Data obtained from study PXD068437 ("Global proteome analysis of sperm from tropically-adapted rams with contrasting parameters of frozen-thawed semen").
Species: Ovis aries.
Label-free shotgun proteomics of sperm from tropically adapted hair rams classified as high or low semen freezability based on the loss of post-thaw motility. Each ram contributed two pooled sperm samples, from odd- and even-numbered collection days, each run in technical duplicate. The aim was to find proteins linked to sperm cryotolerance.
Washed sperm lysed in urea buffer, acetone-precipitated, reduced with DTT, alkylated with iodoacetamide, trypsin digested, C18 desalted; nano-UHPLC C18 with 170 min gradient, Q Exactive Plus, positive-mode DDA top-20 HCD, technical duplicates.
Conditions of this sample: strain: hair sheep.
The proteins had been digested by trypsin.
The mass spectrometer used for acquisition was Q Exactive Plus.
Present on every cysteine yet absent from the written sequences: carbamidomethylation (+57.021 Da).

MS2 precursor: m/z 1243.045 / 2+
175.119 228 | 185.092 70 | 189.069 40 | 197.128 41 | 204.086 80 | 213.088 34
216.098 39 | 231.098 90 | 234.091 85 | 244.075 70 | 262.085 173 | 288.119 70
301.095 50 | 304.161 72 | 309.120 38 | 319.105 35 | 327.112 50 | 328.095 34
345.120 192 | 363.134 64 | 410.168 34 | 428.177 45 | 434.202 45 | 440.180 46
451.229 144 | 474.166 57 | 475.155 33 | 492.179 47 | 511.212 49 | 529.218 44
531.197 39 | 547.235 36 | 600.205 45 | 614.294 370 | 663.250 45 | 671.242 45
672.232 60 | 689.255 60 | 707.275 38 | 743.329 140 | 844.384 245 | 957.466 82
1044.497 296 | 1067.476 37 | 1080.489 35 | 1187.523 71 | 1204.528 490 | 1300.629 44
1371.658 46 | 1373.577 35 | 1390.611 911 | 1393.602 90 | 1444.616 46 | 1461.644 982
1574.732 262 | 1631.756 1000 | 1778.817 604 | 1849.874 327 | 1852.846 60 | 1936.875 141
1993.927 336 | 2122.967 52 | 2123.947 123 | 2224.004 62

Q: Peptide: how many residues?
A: Peptide length = 21 residues.

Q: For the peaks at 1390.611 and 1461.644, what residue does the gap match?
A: That is a gap of 71.033, so it matches alanine (A) (residue mass 71.037).

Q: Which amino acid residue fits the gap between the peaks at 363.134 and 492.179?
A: The observed gap, 129.045, agrees with the residue mass of glutamate (E), 129.043.

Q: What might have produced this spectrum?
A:
* CTTEGSAFGLAWCSLTEYFER 99%

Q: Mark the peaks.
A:
1631.756 → y13
1461.644 → y11
1390.611 → y10
1778.817 → y14
1204.528 → y9
614.294 → y4
1993.927 → y17
1849.874 → y15
1044.497 → y8
1574.732 → y12
844.384 → y6
175.119 → y1
345.120 → b3-H2O
262.085 → b2
451.229 → y3
1936.875 → y16
743.329 → y5
231.098 → int. TE
234.091 → a2
957.466 → y7
304.161 → y2
1187.523 → y9-NH3
244.075 → b2-H2O
288.119 → int. TEG
363.134 → b3
2224.004 → y19
689.255 → b7-H2O
474.166 → b4-H2O
2122.967 → y18
492.179 → b4
440.180 → int. EYF
1444.616 → y11-NH3
434.202 → y3-NH3
216.098 → int. GSA
531.197 → b5-H2O
707.275 → b7
547.235 → int. WCSL
1373.577 → y10-NH3
213.088 → int. TE-H2O

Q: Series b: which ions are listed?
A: b2, b3, b4 and b7.

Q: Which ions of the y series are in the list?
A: y1, y2, y3, y4, y5, y6, y7, y8, y9, y10, y11, y12, y13, y14, y15, y16, y17, y18 and y19.

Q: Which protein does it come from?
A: Binder of sperm 5 (BSP5, A0AC11CGR6), residues 122 to 142 (shared; other genes: 1).